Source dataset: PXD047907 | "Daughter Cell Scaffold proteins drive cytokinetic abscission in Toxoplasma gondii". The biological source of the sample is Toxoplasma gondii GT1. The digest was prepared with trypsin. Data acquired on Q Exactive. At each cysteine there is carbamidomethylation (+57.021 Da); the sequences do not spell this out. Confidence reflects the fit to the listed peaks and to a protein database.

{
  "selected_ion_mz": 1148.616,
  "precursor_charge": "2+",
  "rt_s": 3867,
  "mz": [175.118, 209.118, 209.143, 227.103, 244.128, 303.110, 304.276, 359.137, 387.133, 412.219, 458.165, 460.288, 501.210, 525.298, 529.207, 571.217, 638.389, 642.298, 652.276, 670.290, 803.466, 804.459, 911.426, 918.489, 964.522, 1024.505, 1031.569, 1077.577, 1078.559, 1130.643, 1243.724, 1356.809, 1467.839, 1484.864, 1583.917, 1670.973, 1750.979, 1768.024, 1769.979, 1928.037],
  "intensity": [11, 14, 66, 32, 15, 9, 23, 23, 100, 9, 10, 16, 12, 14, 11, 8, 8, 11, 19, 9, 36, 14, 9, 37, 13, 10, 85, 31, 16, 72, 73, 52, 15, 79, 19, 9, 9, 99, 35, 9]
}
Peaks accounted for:
| m/z | ion |
|---|---|
| 175.12 | y1 |
| 227.10 | internal PE |
| 387.13 | internal PEC |
| 412.22 | internal PSVQ |
| 460.29 | y4 |
| 501.21 | a5 |
| 529.21 | b5 |
| 571.22 | internal PECPS |
| 638.39 | internal PSVQLL |
| 670.29 | internal PECPSV |
| 803.47 | y7 |
| 918.49 | y8 |
| 964.52 | y17++ |
| 1031.57 | y9 |
| 1077.58 | y19++ |
| 1130.64 | y10 |
| 1243.72 | y11 |
| 1356.81 | y12 |
| 1467.84 | y13-NH3 |
| 1484.86 | y13 |
| 1583.92 | y14 |
| 1670.97 | y15 |
| 1750.98 | y16-NH3 |
| 1768.02 | y16 |
| 1928.04 | y17 |
Match: AAPECPSVQLLVIDTLEATLR
Estimated probability: 99%
Monoisotopic mass: 2295.2144 Da
Explained intensity: 75%
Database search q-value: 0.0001
Source protein: HEAT repeat-containing protein (TGGT1_229180, S7V226)
Residues: 217-237
Protein's organism: Toxoplasma gondii